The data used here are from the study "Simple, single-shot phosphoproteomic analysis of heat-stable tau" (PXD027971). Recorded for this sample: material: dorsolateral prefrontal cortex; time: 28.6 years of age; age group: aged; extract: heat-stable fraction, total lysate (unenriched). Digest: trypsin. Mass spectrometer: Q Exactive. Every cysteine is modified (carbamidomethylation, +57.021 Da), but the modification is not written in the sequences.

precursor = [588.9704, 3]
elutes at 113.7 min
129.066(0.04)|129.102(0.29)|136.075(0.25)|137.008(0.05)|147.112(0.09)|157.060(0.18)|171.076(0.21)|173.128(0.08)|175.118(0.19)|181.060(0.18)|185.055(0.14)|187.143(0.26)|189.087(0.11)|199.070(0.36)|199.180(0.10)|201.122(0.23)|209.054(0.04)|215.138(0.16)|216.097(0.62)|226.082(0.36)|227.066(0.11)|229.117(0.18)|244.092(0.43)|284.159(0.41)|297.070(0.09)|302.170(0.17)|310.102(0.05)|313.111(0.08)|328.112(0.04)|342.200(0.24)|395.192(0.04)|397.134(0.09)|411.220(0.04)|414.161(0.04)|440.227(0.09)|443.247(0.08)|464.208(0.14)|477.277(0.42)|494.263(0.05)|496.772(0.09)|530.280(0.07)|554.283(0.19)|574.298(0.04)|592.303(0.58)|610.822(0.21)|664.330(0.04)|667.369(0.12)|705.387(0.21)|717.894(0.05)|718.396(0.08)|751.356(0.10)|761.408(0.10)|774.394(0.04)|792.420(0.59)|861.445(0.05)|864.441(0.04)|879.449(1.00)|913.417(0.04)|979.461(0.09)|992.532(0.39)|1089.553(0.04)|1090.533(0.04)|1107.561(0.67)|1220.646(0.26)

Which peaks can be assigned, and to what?
y(1) (147.112) | y(4) (477.277) | y(5) (592.303) | y(6) (705.387) | y(7) (792.420) | y(8) (879.449) | y(8)²⁺ (440.227) | y(9) (992.532) | y(9)²⁺ (496.772) | y(10) (1107.561) | y(10)²⁺ (554.283) | y(11) (1220.646) | y(11)²⁺ (610.822) | y(12)²⁺ (667.369) | y(13)²⁺ (717.894) | y(14)²⁺ (761.408) | b(2) (244.092) | y(1)-H2O (129.102) | y(5)-H2O (574.298) | y(8)-H2O (861.445) | y(10)-H2O (1089.553) | y(10)-NH3 (1090.533) | b(2)-H2O (226.082) | b(2)-NH3 (227.066) | b(3)-H2O (313.111) | b(4)-H2O (414.161) | a(2) (216.097) | int(ST-H2O) (171.076) | int(LS-CO) (173.128) | int(TL-CO) (187.143) | int(ST) (189.087) | int(LS) (201.122) | int(TL) (215.138) | int(LD) (229.117) | int(STL-H2O) (284.159) | int(STL) (302.170) | int(LLD) (342.200) | int(TLLD) (443.247)

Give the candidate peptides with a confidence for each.
NESTLLDLSSIDSSRK
Confidence in the match: 99%
Alternative assignments: nothing close

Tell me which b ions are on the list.
b2.